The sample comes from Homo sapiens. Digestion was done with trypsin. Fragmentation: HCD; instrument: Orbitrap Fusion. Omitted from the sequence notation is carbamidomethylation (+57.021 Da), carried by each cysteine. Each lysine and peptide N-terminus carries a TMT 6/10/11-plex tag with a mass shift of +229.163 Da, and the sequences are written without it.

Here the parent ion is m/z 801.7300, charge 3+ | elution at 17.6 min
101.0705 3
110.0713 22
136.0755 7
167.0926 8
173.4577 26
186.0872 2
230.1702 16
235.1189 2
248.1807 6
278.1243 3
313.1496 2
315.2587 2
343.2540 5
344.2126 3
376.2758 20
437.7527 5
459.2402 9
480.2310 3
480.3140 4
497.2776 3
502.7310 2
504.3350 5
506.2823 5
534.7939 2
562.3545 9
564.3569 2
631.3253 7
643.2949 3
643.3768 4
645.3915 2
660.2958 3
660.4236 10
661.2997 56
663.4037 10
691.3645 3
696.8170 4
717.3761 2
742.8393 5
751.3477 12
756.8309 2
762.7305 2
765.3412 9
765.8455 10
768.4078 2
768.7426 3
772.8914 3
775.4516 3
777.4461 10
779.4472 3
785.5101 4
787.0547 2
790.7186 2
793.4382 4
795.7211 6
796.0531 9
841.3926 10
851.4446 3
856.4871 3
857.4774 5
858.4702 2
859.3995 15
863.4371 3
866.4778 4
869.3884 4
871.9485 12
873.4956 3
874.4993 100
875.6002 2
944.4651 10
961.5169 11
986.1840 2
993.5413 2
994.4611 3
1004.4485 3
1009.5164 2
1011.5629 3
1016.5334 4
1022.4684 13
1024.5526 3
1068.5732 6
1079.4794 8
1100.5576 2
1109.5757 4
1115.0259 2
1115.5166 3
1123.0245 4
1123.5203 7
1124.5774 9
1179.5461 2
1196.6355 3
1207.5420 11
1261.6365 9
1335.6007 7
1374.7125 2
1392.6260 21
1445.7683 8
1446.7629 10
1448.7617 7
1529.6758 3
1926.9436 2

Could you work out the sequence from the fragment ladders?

The uncharged mass of the precursor at m/z 801.7300 (3+) is 2402.168 Da.

Take water plus a proton (19.018) as the start and read the y series from the C-terminus:
y1 376.2758: +357.2580 = K(+229.16)
y2 562.3545: +186.0787 = W
y3 663.4037: +101.0492 = T
y4 777.4461: +114.0424 = N
y5 874.4993: +97.0532 = P
y6 1011.5629: +137.0636 = H
y7 1068.5732: +57.0103 = G
y8 1196.6355: +128.0623 = Q
Final y -> MH+: 1206.54 = residues left unassigned

In the b series, reading runs from the N-terminus and begins at a proton (1.007):
b1 344.2126: +343.2053 = N with the terminal +229.16
b2 459.2402: +115.0276 = D
b4 661.2997: +202.0595 = maybe A + M, or D + S; order not shown
b6 859.3995: +198.0998 = maybe P + T; order not shown
b7 1022.4684: +163.0689 = Y
b8 1079.4794: +57.0110 = G
b9 1207.5420: +128.0626 = Q
b10 1335.6007: +128.0587 = Q
b11 1392.6260: +57.0253 = G
b12 1529.6758: +137.0498 = H

What the steps support is ND[gap 202.0595][gap 198.0998]YGQQGHPNTWK; they leave the rest open.

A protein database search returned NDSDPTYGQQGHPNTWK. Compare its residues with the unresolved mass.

Gap 202.0595 -> SD (202.059)
Gap 198.0998 -> PT (198.100)
Its calculated mass is 2402.166 Da, and the precursor gives 2402.168.

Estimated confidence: almost certain, 99%
Identified fragments: 101.0705: immonium Q; 110.0713: immonium H; 136.0755: immonium Y; 186.0872: int GQ; 230.1702: cleaved tag; 235.1189: int HP; 313.1496: int PNT; 344.2126: b1; 376.2758: y1; 437.7527: y5++; 459.2402: b2; 497.2776: y6-H2O++; 506.2823: y6++; 534.7939: y7++; 562.3545: y2; 643.2949: b4-H2O; 645.3915: y3-H2O; 661.2997: b4; 663.4037: y3; 691.3645: y10++; 756.8309: b12-NH3++; 765.3412: b12++; 765.8455: b12++ iso1; 772.8914: y11++; 777.4461: y4; 795.7211: prec-H2O+++; 796.0531: prec-NH3+++; 841.3926: b6-H2O; 856.4871: y5-H2O; 857.4774: y5-NH3; 859.3995: b6; 863.4371: y13-NH3++; 871.9485: y13++; 874.4993: y5; 993.5413: y6-H2O; 994.4611: a7; 1004.4485: b7-H2O; 1011.5629: y6; 1022.4684: b7; 1068.5732: y7; 1079.4794: b8; 1179.5461: a9; 1196.6355: y8; 1207.5420: b9; 1335.6007: b10; 1392.6260: b11; 1529.6758: b12; 1926.9436: y15-H2O